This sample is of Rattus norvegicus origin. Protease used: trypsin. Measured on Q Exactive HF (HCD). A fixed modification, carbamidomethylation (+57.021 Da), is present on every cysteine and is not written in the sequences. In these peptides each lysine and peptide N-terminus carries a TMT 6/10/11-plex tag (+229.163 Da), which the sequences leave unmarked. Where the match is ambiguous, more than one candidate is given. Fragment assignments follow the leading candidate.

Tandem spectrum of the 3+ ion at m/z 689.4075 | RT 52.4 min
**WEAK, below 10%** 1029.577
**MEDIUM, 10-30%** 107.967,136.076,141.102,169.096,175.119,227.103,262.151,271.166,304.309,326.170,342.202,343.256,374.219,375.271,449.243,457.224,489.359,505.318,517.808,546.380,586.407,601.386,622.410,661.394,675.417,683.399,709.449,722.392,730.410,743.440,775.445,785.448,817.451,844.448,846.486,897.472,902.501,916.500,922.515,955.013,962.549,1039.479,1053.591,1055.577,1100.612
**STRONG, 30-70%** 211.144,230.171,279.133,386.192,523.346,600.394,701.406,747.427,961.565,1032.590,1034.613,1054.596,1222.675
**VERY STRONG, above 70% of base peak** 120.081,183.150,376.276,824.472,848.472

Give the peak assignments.
| m/z | ion |
|---|---|
| 376.28 | y1 +K |
| 523.35 | y2 +F |
| 622.41 | y3 +V |
| 709.45 | y4 +S |
| 824.47 | y5 +N(+0.98) |
| 1034.61 | y7 +PL |
| 517.81 | y7++ |
| 683.40 | y10++ +FLA |
| 701.41 | b4 |
| 848.47 | b5 +F |
| 961.57 | b6 +L |
| 1032.59 | b7 +A |
| 141.10 | internal-AP-CO |
| 169.10 | internal-AP |
| 183.15 | internal-PL-CO |
| 211.14 | internal-PL |
| 326.17 | internal-PLN(+0.98) |
| 120.08 | imm F |
| 230.17 | cleaved tag |

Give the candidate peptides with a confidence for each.
EQLTFLAPLN(+0.98)SVFK
Probability: 0.99
Other possibilities: none